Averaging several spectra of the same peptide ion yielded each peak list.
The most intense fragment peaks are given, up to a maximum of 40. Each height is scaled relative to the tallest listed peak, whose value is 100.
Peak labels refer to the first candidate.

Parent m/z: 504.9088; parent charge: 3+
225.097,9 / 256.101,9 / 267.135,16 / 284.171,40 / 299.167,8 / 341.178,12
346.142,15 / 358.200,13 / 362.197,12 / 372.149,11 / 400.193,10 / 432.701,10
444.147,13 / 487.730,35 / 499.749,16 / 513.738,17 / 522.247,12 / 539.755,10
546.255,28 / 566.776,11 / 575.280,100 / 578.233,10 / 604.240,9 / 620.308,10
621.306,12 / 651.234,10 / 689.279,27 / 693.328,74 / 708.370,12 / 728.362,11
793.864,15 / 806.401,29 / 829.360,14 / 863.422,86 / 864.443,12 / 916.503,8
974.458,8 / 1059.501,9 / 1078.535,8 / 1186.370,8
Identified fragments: 575.280 -> y10(2+); 863.422 -> y7; 693.328 -> y5; 284.171 -> y2; 487.730 -> y8-NH3(2+); 806.401 -> y6; 546.255 -> y4; 689.279 -> b7-H2O; 267.135 -> y2-NH3; 346.142 -> b3-H2O; 566.776 -> y10-NH3(2+); 539.755 -> y9(2+); 974.458 -> y8-NH3; 1078.535 -> y9; 299.167 -> int(QGI)
Suggested sequence: EAYASQGIFFDHK (99%)
Calculated mass: 1511.7045 Da
Order not shown by the fragments: E1-Y3, S5-Q6, F10-D11, H12-K13

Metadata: Sample source (organism): Zea mays. The fragments were produced by CID.